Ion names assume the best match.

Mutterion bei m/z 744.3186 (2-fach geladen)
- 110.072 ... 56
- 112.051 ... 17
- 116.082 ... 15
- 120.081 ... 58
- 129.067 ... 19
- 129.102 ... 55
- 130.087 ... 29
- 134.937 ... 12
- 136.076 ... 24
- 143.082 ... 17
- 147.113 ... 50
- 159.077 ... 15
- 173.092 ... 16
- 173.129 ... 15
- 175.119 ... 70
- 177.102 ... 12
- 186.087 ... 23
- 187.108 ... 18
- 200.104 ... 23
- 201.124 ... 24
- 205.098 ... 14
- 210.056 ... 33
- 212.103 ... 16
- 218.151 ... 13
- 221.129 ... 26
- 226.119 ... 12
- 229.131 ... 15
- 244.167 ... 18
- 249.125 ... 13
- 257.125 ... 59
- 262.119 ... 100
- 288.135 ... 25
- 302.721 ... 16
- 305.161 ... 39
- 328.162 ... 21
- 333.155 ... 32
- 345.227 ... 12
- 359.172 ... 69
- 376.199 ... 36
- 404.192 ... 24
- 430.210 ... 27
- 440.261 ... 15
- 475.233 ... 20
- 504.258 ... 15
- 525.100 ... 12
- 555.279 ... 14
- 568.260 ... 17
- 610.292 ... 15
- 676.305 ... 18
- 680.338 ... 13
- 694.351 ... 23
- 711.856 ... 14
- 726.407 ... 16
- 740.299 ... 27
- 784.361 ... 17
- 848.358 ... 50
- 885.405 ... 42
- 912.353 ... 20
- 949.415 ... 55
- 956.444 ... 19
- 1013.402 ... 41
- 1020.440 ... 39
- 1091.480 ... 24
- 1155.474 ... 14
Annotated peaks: 175.119: y1 +R, 568.260: y4 +VM(ox)M(ox), 740.299: y6 +GD, 912.353: y8 +GD, 1013.402: y9 +T, 1155.474: y11 +AA, 205.098: b2 +FG, 262.119: b3 +G, 333.155: b4 +A, 404.192: b5 +A, 475.233: b6 +A, 504.258: y4-CH4SO, 676.305: y6-CH4SO, 848.358: y8-CH4SO, 1020.440: y10-CH4SO, 1091.480: y11-CH4SO, 177.102: a2, 305.161: a4, 376.199: a5, 186.087: int GGA, 200.104: int GAA, 257.125: int GGAA, 120.081: imm. F
Top hit: FGGAAATGDGDVM(ox)M(ox)R (99%)
Error: +3.1 ppm
Intensity explained: 45%
Backbone bonds with an ion: 9 of 14
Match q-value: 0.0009
Organism: Caenorhabditis elegans
Order taken from the database: F1-G2, G8-D9, G10-D11, V12-M14

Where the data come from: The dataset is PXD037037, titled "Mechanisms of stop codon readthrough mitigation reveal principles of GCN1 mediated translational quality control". Species in the dataset: Caenorhabditis elegans and Homo sapiens. For digestion, trypsin was used. Measured on Q Exactive HF (HCD).